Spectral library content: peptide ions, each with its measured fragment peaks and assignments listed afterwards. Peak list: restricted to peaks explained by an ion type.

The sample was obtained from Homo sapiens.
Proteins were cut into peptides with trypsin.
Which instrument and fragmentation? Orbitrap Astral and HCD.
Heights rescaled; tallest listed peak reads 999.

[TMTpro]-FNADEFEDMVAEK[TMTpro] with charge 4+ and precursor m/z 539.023
120.080 <490> <imm(F)> / 173.092 <151> <internal AE-CO> / 201.087 <87> <internal AE> / 245.076 <177> <internal DE> / 281.680 <188> <y2-H2O++> /
305.216 <111> <cleaved tag> / 317.197 <100> <y3-H2O++> / 392.143 <277> <internal DEF> / 424.287 <109> <a1> / 441.255 <92> <y5++> /
451.319 <632> <y1> / 452.284 <157> <b1> / 521.192 <71> <internal DEFE> / 562.350 <126> <y2-H2O> / 566.326 <538> <b2> /
580.361 <576> <y2> / 651.399 <999> <y3> / 701.343 <59> <y9++> / 735.359 <56> <b4-NH3> / 750.472 <182> <y4> /
752.388 <343> <b4> / 881.434 <210> <b5> / 1028.504 <137> <b6> / 1272.572 <115> <b8> / 1273.566 <149> <b8 13C>
Reliability: confident, 99%

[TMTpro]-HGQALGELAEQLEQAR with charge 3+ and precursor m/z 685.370
110.070 <74> <imm(H)> / 175.118 <214> <y1> / 186.088 <42> <internal GQ> / 187.071 <46> <internal GE> / 201.086 <46> <internal AE> /
221.639 <38> <b1++> / 240.099 <48> <internal EQ-H2O> / 246.156 <40> <y2> / 250.151 <80> <b2++> / 258.109 <36> <internal EQ> /
300.156 <36> <internal LGE> / 305.213 <39> <cleaved tag> / 314.180 <735> <b3++> / 329.146 <42> <internal AEQ> / 340.694 <87> <b4-H2O++> /
349.698 <999> <b4++> / 371.192 <40> <internal EQL> / 374.214 <89> <y3> / 397.729 <42> <b5-NH3++> / 406.239 <132> <b5++> /
434.750 <301> <b6++> / 442.230 <51> <internal LAEQ> / 442.274 <123> <b1> / 490.760 <162> <b7-NH3++> / 499.272 <587> <b7++> /
503.256 <118> <y4> / 555.815 <119> <b8++> / 616.341 <161> <y5> / 627.355 <135> <b3> / 679.368 <34> <prec-H2O+++> /
698.391 <97> <b4> / 744.399 <177> <y6> / 811.472 <93> <b5> / 868.490 <92> <b6> / 873.444 <279> <y7> /
944.479 <369> <y8> / 997.544 <42> <b7> / 1057.560 <173> <y9> / 1186.607 <35> <y10> / 1243.625 <455> <y11> /
1356.711 <104> <y12>
Reliability: confident, 99%